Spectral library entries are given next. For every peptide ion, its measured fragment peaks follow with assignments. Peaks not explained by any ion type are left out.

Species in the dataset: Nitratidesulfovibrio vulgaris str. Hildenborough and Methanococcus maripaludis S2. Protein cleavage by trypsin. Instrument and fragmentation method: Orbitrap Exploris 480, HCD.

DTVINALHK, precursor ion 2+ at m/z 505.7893
1. 794.491; 45 = y7
2. 695.423; 100 = y6
3. 678.398; 5 = y6-NH3
4. 614.318; 3 = b6
5. 582.338; 61 = y5
6. 565.315; 7 = y5-NH3
7. 497.279; 3 = p-NH3++
8. 496.786; 6 = p-H2O++
9. 468.294; 10 = y4
10. 448.272; 4 = y8++
11. 436.232; 7 = NALH internal
12. 429.234; 3 = b4
13. 397.749; 16 = y7++
14. 397.257; 8 = y3
15. 348.214; 6 = y6++
16. 316.152; 16 = b3
17. 299.175; 3 = INA internal
18. 298.141; 46 = b3-H2O
19. 284.173; 31 = y2
20. 266.162; 9 = y2-H2O
21. 251.153; 3 = LH internal
22. 217.083; 36 = b2
23. 213.161; 4 = VI internal
24. 201.125; 3 = TV internal
25. 199.072; 15 = b2-H2O
26. 189.088; 33 = a2
27. 185.166; 10 = VI-CO internal
28. 173.130; 5 = TV-CO internal
29. 147.113; 9 = y1
30. 130.087; 4 = y1-NH3
31. 129.103; 13 = y1-H2O
32. 110.072; 9 = immonium H
Est. probability: 99%

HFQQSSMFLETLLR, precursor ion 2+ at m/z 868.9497
1. 1599.827; 30 = y13
2. 1452.759; 95 = y12
3. 1324.700; 52 = y11
4. 1196.638; 46 = y10
5. 891.534; 20 = y7
6. 860.439; 41 = p-NH3++
7. 859.943; 31 = p-H2O++
8. 744.462; 12 = y6
9. 541.255; 13 = b4
10. 502.338; 15 = y4
11. 413.195; 14 = b3
12. 395.185; 40 = b3-H2O
13. 285.136; 100 = b2
14. 261.162; 10 = FL internal
15. 257.141; 56 = a2
16. 233.166; 15 = FL-CO internal
17. 227.176; 11 = LL internal
18. 215.140; 10 = TL internal
19. 199.181; 11 = LL-CO internal
20. 175.120; 40 = y1
21. 120.081; 45 = immonium F
22. 110.072; 90 = immonium H
23. 101.072; 9 = immonium Q
Est. probability: 99%

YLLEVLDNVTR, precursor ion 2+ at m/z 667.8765
1. 1171.682; 8 = y10
2. 1058.588; 100 = y9
3. 945.505; 87 = y8
4. 927.487; 9 = y8-H2O
5. 816.462; 80 = y7
6. 717.392; 77 = y6
7. 604.309; 39 = y5
8. 519.284; 12 = b4
9. 489.280; 30 = y4
10. 390.241; 14 = b3
11. 356.220; 5 = LLE internal
12. 342.203; 9 = LEV internal
13. 277.156; 71 = b2
14. 249.161; 91 = a2
15. 243.135; 23 = LE internal
16. 227.177; 6 = LL internal
17. 215.140; 17 = LE-CO internal
18. 201.124; 5 = VT internal
19. 199.181; 13 = LL-CO internal
20. 175.119; 18 = y1
21. 173.129; 5 = VT-CO internal
22. 136.076; 59 = immonium Y
Est. probability: 99%

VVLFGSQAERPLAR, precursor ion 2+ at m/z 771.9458
1. 1369.770; 28 = b13 13C
2. 1368.775; 25 = b13
3. 1327.713; 18 = y12-NH3
4. 1231.674; 14 = y11
5. 1214.630; 35 = y11-NH3
6. 1087.594; 27 = b10
7. 1084.594; 13 = y10
8. 1067.564; 43 = y10-NH3
9. 1010.548; 18 = y9-NH3
10. 931.486; 23 = b9
11. 763.436; 53 = p-NH3++
12. 762.941; 33 = p-H2O++
13. 724.414; 16 = y6-NH3
14. 722.409; 14 = y13++
15. 672.874; 32 = y12++
16. 664.364; 15 = y12-NH3++
17. 616.330; 15 = y11++
18. 612.396; 36 = y5
19. 456.295; 56 = y4
20. 312.229; 31 = b3
21. 213.161; 24 = VL internal
22. 199.145; 63 = b2
23. 185.166; 19 = VL-CO internal
24. 175.120; 100 = y1
25. 171.150; 40 = a2
26. 120.081; 14 = immonium F
27. 101.072; 12 = immonium Q
Est. probability: 99%